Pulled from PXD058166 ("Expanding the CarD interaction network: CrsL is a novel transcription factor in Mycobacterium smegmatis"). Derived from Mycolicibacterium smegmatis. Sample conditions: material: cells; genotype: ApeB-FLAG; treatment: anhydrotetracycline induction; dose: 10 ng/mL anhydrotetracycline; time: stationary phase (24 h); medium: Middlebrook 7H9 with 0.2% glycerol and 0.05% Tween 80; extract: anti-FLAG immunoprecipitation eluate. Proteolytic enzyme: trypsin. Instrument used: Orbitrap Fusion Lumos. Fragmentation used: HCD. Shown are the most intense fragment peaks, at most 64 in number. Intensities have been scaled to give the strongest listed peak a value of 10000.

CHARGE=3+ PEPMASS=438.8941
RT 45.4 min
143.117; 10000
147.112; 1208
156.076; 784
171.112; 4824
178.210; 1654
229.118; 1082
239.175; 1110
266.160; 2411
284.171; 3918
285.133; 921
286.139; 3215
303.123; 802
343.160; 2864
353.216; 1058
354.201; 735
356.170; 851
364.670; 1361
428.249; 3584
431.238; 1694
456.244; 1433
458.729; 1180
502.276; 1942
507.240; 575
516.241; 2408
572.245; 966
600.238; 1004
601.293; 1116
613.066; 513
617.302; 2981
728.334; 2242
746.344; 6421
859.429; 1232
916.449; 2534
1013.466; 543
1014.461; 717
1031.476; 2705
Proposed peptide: IGLDGIEDAFHK
Reliability: 0.99
Molecular formula: C59H91N15O19
Calculated mass: 1313.6616 Da
Bond coverage: 11 of 11
Source protein: Zinc-dependent alcohol dehydrogenase AdhE2 (adhE2, I7GBX4)
Peak identities:
143.117; 10000 "a2"
147.112; 1208 "y1"
156.076; 784 "?"
171.112; 4824 "b2"
178.210; 1654 "?"
229.118; 1082 "int LD"
239.175; 1110 "?"
266.160; 2411 "y2-18"
284.171; 3918 "y2"
285.133; 921 "int FH"
286.139; 3215 "int GLD"
303.123; 802 "?"
343.160; 2864 "int GLDG"
353.216; 1058 "?"
354.201; 735 "?"
356.170; 851 "int AFH"
364.670; 1361 "y6-18^2+"
428.249; 3584 "a5"
431.238; 1694 "y3"
456.244; 1433 "b5"
458.729; 1180 "y8^2+"
502.276; 1942 "y4"
507.240; 575 "y9-18^2+"
516.241; 2408 "y9^2+"
572.245; 966 "?"
600.238; 1004 "?"
601.293; 1116 "y11^2+"
613.066; 513 "?"
617.302; 2981 "y5"
728.334; 2242 "y6-18"
746.344; 6421 "y6"
859.429; 1232 "y7"
916.449; 2534 "y8"
1013.466; 543 "y9-18"
1014.461; 717 "?"
1031.476; 2705 "y9"